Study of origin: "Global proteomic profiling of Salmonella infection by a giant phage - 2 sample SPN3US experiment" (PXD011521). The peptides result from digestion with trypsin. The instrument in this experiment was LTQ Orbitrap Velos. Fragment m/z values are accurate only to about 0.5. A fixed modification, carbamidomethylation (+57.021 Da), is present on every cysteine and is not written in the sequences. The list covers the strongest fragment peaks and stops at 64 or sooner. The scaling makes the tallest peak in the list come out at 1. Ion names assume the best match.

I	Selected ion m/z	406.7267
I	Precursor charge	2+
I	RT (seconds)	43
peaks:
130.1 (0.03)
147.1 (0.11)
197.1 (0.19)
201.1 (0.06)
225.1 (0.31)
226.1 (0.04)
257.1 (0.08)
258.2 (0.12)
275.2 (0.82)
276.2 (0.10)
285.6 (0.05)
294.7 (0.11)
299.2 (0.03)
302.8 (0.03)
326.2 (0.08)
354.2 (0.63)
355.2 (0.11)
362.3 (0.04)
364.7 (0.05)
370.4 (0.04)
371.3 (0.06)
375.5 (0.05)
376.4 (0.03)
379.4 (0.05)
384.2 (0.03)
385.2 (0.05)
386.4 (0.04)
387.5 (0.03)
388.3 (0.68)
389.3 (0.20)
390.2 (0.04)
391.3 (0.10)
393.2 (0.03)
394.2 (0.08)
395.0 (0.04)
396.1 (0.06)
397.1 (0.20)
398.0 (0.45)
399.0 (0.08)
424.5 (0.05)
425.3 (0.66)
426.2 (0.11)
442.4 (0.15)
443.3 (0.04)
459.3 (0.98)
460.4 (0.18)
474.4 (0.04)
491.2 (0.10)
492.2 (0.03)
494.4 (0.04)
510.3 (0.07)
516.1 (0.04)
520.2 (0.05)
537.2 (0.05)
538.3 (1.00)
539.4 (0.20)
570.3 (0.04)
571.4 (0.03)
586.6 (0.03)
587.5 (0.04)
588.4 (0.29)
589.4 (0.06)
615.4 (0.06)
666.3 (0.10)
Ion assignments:
y1	147.1
y2	275.2
y3	388.3
y4	459.3
y5	588.4
y5^2	294.7
b2	225.1
b3	354.2
b4	425.3
b5	538.3
b6	666.3
y1-17	130.1
y2-17	258.2
y3-17	371.3
y4-17	442.4
y5-18	570.3
a2	197.1
a3	326.2
p-18^2	398.0
b3 isotope	355.2
y3 isotope	389.3
b4 isotope	426.2
y4-17 isotope	443.3
y4 isotope	460.4
b5 isotope	539.4
y5 isotope	589.4
What it could be:
1. (pyro)-QIEALQK 0.99
Modifications: cyclisation to pyroglutamate on the N-terminus | Error: -6.3 ppm | Bonds covered: 5 of 6 | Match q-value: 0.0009 | Neutral mass: 811.439 Da | Order not fixed by the main ion series: Q1-I2